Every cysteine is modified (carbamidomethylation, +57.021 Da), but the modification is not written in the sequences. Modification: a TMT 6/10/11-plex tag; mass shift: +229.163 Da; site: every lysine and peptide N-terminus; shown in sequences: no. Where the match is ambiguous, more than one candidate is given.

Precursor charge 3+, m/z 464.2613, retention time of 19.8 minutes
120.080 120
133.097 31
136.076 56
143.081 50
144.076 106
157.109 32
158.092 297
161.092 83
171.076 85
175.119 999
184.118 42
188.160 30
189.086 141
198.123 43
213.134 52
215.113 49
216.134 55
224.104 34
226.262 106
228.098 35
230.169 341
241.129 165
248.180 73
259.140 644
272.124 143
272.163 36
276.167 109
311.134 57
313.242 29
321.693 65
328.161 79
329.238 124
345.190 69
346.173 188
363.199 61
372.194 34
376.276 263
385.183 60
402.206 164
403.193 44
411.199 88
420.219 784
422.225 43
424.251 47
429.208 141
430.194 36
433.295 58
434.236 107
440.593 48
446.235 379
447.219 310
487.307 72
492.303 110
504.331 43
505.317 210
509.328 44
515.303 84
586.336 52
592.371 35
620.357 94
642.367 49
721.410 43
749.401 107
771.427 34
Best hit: VYQEHEK (prob. 0.90)
Modified residues: only the fixed ones; Chemical formula: C57[13C]8H101N13[15N]2O18; Monoisotopic mass: 1389.7658 Da; Precursor mass error: -2.7 ppm; Protein's organism: Homo sapiens; Residues whose order the peaks leave open: none
Labelled peaks: 376.276 (y1) | 505.317 (y2) | 642.367 (y3) | 321.693 (y3^2) | 771.427 (y4) | 329.238 (b1) | 492.303 (b2) | 620.357 (b3) | 749.401 (b4) | 487.307 (y2-18) | 592.371 (a3) | 721.410 (a4) | 136.076 (imm(Y)) | 230.169 (tag ion)

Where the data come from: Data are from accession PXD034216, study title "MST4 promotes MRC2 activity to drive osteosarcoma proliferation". Taxon: Homo sapiens. The sample: strain: SaOS-2; material: osteosarcoma cells; tmt mix: MST4 overexpression and empty vector control, three replicates each. Protease for the digest: trypsin. The mass spectrometer used was Orbitrap Fusion, with HCD as the fragmentation method.